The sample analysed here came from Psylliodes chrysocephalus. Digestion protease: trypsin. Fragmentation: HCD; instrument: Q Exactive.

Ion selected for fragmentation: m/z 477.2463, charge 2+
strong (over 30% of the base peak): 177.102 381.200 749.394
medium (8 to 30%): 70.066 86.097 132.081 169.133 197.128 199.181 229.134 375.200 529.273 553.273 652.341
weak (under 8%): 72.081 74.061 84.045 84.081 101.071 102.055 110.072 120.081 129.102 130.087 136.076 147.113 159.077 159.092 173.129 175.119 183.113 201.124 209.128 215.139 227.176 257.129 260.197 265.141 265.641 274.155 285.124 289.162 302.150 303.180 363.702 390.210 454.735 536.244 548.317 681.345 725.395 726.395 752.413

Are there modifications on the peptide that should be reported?
Yes. The peptide carries the following: carbamidomethylation on the N-terminus.

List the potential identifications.
(cam)-FPVYTNR
Confidence: very likely, 85%
Other candidates: something else (long shot, 15%)

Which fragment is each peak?
immonium P = 70.066, immonium V = 72.081, immonium T = 74.061, immonium F = 120.081, immonium Y = 136.076, PV-CO internal = 169.133, y1 = 175.119, a1 = 177.102, PV internal = 197.128, a2 = 274.155, y2 = 289.162, b2 = 302.150, y6²⁺ = 375.200, y3 = 390.210, y4-NH3 = 536.244, y4 = 553.273, y5 = 652.341, y6 = 749.394

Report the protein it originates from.
Myosin heavy chain, muscle (PSYICH_LOCUS1747, A0A9P0CBR1), residues 133 to 139.

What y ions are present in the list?
y1, y2, y3, y4, y5 and y6.